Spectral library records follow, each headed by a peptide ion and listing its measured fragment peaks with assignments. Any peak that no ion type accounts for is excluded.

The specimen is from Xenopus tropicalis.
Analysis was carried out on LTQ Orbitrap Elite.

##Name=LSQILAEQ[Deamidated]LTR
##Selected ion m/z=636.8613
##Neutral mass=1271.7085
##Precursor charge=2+
        mz  abundance        ion
--------------------------------
   831.455        100         y7
   718.372         77         y6
   101.071         61 immonium Q
   944.539         50         y8
   329.181         36         b3
   311.171         28     b3-H2O
   647.335         28         y5
   173.128         27         a2
   216.098         18 internal SQ
   518.294         16         y4
   175.119         13         y1
   201.123         12         b2
   442.266         12         b4
   527.796         11   y9-H2O++
   214.154         11 internal QI-CO
  1072.590         11         y9
   389.250         10         y3
  1159.625          9        y10
   183.112          7     b2-H2O
   276.167          6         y2
   242.150          6 internal QI
   102.055          6 immonium E
   414.270          6         a4
   227.175          5 internal IL
   424.255          4     b4-H2O
   198.087          4 internal SQ-H2O
  1055.578          4     y9-NH3
   259.143          4     y2-NH3
   201.087          3 internal AE
   199.181          3 internal IL-CO
   443.213          3 internal LAEQ[Deamidated]
How sure: near certain, 99%

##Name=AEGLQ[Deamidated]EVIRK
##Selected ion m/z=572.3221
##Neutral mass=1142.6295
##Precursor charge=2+
        mz  abundance        ion
--------------------------------
   773.449        100         y6
   943.553         95         y8
   258.108         83         b3
   173.092         77         a2
    86.097         74 immonium L/I
   644.407         69         y5
   201.087         65         b2
   129.102         46     y1-H2O
    84.081         36 immonium K-NH3
   102.055         34 immonium E
   143.118         33 internal GL-CO
   343.198         31         a4
   515.363         23         y4
   147.113         23         y1
   171.112         19 internal GL
    84.045         17 immonium E-H2O
   527.798         14   y9-H2O++
   416.297         14         y3
   303.214         13         y2
   886.539         12         y7
   755.436          8     y6-H2O
   187.071          7 internal EG
   472.282          7       y8++
   130.086          6     y1-NH3
   371.192          6         b4
   169.060          5 internal EG-H2O
   300.156          5 internal EGL
   378.227          5   y6-H2O++
How sure: near certain, 99%